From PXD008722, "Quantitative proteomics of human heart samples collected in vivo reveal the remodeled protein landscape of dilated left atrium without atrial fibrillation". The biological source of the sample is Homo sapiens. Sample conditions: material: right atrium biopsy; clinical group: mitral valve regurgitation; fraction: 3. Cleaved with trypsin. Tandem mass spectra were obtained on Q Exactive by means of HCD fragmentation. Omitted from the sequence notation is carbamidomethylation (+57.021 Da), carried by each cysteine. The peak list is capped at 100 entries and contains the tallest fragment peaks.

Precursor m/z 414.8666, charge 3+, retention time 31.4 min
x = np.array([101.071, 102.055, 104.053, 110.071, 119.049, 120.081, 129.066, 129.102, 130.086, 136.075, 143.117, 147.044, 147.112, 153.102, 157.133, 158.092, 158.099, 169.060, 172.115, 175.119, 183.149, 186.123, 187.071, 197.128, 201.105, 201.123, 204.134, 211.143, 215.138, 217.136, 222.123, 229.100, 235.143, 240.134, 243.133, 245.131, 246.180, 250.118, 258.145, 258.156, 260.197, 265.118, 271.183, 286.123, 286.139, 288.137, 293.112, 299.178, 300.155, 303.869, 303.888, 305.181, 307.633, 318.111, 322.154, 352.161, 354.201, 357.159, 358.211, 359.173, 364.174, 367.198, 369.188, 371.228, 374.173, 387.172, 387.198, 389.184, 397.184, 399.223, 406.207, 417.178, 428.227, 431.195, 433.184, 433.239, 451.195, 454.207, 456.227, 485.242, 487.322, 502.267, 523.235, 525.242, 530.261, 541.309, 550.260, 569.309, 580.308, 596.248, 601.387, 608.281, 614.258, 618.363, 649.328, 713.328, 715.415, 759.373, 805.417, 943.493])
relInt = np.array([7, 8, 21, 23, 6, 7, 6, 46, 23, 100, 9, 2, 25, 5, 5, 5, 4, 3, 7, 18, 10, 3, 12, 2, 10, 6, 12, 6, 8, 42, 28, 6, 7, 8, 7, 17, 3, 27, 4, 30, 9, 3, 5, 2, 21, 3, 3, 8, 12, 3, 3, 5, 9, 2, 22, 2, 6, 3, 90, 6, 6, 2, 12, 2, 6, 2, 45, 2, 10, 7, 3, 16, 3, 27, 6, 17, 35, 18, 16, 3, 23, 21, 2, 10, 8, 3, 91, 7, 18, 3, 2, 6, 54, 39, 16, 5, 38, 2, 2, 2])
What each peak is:
mz,ion
175.12,y1+
322.15,y2+
451.20,y3+
614.26,y4+
307.63,y4++
713.33,y5+
245.13,b2+
374.17,b3+
431.20,b4+
530.26,b5+
158.09,y1-NH3+
258.16,y2-CH4SO+
387.20,y3-CH4SO+
433.18,y3-H2O+
550.26,y4-CH4SO+
596.25,y4-H2O+
649.33,y5-CH4SO+
805.42,y7-CH4SO+
217.14,a2+
502.27,a5+
286.14,internal EGV
300.16,internal IEG
399.22,internal IEGV
102.06,imm. E
104.05,imm. M
136.08,imm. Y
ID: MIEGVVYEM[Oxidation]R
Match probability: 99%
Lower-ranked matches: nothing close
Mods: oxidation on M9 | Error: -0.4 ppm | Matched intensity: 45% | Cleavages seen: 8 of 9 | Organism: Homo sapiens | Precursor neutral mass: 1241.578 Da